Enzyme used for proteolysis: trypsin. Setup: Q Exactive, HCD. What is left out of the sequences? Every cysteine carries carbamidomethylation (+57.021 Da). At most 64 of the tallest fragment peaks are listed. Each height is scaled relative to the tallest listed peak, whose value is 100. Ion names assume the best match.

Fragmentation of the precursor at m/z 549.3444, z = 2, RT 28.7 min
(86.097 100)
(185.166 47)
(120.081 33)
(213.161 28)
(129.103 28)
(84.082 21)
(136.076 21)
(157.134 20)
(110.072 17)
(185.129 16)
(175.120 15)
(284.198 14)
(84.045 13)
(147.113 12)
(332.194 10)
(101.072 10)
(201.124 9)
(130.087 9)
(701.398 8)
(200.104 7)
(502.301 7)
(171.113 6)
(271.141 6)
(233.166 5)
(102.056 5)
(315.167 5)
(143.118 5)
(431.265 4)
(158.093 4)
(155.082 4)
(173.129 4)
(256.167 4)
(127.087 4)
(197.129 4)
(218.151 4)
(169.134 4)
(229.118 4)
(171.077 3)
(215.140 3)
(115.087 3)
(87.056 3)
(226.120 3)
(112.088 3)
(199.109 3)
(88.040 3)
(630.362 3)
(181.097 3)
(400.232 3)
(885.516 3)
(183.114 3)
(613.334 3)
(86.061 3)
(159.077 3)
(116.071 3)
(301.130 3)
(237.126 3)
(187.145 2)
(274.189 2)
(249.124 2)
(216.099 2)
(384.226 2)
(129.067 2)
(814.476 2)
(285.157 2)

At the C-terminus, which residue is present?
Lysine, K.

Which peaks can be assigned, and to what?
86.097 = Imm-L/I; 185.166 = a2; 213.161 = b2; 129.103 = y1-H2O; 84.082 = Imm-K-NH3; 157.134 = internal AL-CO; 185.129 = internal AL; 284.198 = b3; 84.045 = Imm-Q-NH3; 147.113 = y1; 332.194 = y3; 101.072 = Imm-Q; 201.124 = y2-NH3; 130.087 = y1-NH3; 701.398 = y7; 200.104 = internal AQ; 502.301 = y5; 171.113 = internal VA; 271.141 = internal AQA; 315.167 = y3-NH3; 143.118 = internal VA-CO; 431.265 = y4; 256.167 = internal ALA; 218.151 = y2; 87.056 = Imm-N; 630.362 = y6; 885.516 = y9; 613.334 = y6-NH3; 384.226 = internal ALAQ; 814.476 = y8; 285.157 = internal AVN

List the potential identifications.
LVALAQAVNAK (confidence 0.99)

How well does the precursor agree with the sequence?
The calculated value is m/z 549.3375, and the resulting error is +12.6 ppm.